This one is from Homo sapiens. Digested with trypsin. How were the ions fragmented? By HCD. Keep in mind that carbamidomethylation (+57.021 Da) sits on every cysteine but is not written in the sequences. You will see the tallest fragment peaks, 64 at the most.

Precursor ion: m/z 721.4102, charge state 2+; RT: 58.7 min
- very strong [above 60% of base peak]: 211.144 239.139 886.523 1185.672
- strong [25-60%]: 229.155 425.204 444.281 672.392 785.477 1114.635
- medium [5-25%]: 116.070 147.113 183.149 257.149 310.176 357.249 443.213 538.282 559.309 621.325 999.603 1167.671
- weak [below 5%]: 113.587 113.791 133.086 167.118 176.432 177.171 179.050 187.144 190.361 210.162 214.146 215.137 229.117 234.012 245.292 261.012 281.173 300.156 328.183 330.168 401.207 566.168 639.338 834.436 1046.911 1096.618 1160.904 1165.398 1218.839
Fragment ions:
| m/z | ion |
|---|---|
| 147.113 | y(1) +K |
| 357.249 | y(3) +PI |
| 444.281 | y(4) +S |
| 559.309 | y(5) +D |
| 672.392 | y(6) +L |
| 785.477 | y(7) +L |
| 886.523 | y(8) +T |
| 999.603 | y(9) +L |
| 1114.635 | y(10) +D |
| 1185.672 | y(11) +A |
| 257.149 | b(2) +[+42.0106]-TL |
| 328.183 | b(3) +A |
| 443.213 | b(4) +D |
| 1096.618 | y(10)-H2O |
| 1167.671 | y(11)-H2O |
| 239.139 | b(2)-H2O |
| 310.176 | b(3)-H2O |
| 425.204 | b(4)-H2O |
| 538.282 | b(5)-H2O |
| 639.338 | b(6)-H2O |
| 116.070 | a(1) |
| 229.155 | a(2) |
| 183.149 | int PI-CO |
| 187.144 | int LT-CO |
| 211.144 | int PI |
| 215.137 | int LT |
| 229.117 | int DL |
| 300.156 | int LAD |
| 330.168 | int DLT |
Peptide call: [+42.0106]-TLADLTLLDSPIK [0.99]
Formula: C65H112N14O22 | Protein match: Apolipoprotein B-100 (APOB, P04114) | Location: 2013-2025 | Species: Homo sapiens | Precursor neutral mass: 1440.806 Da | Order not fixed by the main ion series: T1-L2, P11-I12